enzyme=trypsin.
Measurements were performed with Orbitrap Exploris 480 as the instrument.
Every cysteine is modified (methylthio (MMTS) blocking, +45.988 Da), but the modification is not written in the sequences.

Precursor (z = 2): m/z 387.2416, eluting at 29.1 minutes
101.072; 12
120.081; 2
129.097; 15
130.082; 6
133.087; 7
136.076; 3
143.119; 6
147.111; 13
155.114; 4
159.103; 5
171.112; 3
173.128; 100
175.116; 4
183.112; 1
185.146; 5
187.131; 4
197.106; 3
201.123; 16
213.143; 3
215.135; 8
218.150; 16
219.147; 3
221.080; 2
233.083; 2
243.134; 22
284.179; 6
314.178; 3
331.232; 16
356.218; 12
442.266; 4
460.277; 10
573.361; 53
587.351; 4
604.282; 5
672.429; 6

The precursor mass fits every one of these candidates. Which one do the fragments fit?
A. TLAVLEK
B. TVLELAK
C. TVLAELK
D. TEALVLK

Option B: TVLELAK.

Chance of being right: 99%
Assigned peaks: 147.111 -> y_1; 173.128 -> a_2; 183.112 -> b_2-18; 201.123 -> b_2; 218.150 -> y_2; 243.134 -> internal LE; 331.232 -> y_3; 356.218 -> internal LEL; 442.266 -> y_4-18; 460.277 -> y_4; 573.361 -> y_5; 672.429 -> y_6